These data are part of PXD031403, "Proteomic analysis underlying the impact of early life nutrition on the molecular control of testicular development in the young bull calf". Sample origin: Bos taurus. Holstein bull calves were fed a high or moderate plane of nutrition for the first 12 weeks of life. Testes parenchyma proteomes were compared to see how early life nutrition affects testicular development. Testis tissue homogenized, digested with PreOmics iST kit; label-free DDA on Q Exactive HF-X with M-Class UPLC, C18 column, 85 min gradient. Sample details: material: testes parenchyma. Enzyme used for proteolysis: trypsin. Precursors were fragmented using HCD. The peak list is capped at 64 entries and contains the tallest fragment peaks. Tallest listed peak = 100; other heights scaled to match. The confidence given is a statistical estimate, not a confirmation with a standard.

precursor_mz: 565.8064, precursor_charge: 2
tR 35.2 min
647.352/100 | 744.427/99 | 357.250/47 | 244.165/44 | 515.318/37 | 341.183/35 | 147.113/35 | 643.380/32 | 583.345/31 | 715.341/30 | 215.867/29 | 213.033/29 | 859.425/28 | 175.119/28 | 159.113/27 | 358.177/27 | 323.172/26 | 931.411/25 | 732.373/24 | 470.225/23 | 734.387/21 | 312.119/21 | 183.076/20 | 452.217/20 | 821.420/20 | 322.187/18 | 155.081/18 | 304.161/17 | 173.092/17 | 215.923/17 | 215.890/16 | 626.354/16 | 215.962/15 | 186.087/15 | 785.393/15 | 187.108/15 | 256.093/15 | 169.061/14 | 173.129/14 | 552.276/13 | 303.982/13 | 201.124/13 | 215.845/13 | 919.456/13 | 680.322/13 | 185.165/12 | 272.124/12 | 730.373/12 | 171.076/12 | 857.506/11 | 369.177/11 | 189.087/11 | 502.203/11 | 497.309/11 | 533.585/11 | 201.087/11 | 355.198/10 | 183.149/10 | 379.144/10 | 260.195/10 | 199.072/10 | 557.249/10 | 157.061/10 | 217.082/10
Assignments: [(147.113, "y1"), (260.195, "y2"), (357.250, "y3"), (515.318, "y5"), (643.380, "y6"), (322.187, "y6++"), (744.427, "y7"), (857.506, "y8"), (497.309, "y5-H2O"), (626.354, "y6-NH3"), (169.061, "b2-H2O"), (256.093, "b3-H2O"), (369.177, "b4-H2O"), (470.225, "b5-H2O")]
Best match: EGSITQGTPLK
Certainty: 0.99
Next best: n/a
Monoisotopic mass: 1129.5979 Da
Precursor error: +0.3 ppm
Share of listed intensity explained: 28%
Cleavages seen: 7 of 10
Protein: Nuclear receptor corepressor 2 (NCOR2, A0A3Q1MY21)
Location: 1470-1480
Organism: Bos taurus
Precursor neutral mass: 1129.598 Da
Residues whose order the peaks leave open: E1-S3, G7-T8